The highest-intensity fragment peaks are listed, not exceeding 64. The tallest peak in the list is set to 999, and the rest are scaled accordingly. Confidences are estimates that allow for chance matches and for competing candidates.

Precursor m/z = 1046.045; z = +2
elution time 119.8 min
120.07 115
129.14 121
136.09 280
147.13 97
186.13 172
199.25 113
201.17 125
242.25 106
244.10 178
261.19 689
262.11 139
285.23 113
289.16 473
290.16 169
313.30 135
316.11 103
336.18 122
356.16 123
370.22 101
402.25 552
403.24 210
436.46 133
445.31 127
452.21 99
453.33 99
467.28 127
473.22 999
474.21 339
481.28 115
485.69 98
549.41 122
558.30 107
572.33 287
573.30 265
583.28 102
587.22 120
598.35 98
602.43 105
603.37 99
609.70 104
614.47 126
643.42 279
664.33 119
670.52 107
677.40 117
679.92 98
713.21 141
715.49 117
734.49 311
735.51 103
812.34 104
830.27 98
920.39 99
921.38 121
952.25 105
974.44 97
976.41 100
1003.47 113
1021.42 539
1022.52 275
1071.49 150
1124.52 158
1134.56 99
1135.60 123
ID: (+26)-YVLAVAADQLPLFDELC(cam)K
Reliability: very likely, 90%
Modifications: an acetaldehyde adduct on the N-terminus and carbamidomethylation on C17
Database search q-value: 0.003
Observed mass: 2090.075 Da
Order taken from the database: Y1-V2, A7-Q9, P11-F13, E15-C17
Annotated peaks:
147.13 y1
549.41 y4
664.33 y5
1021.42 y8
1134.56 y9
289.16 b2
402.25 b3
473.22 b4
572.33 b5
643.42 b6
129.14 y1-H2O
1003.47 y8-H2O
261.19 a2
445.31 a4
120.07 Imm-F
136.09 Imm-Y
474.21 b4 isotope
1022.52 y8 isotope

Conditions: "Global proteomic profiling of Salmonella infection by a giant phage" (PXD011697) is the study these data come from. Recorded for this sample: organism: Salmonella enterica serovar Typhimurium; material: cells; medium: M9CA medium with glucose. Protease for the digest: trypsin. The instrument was Orbitrap Fusion Lumos. MS2 resolution: low (0.5 m/z tolerance).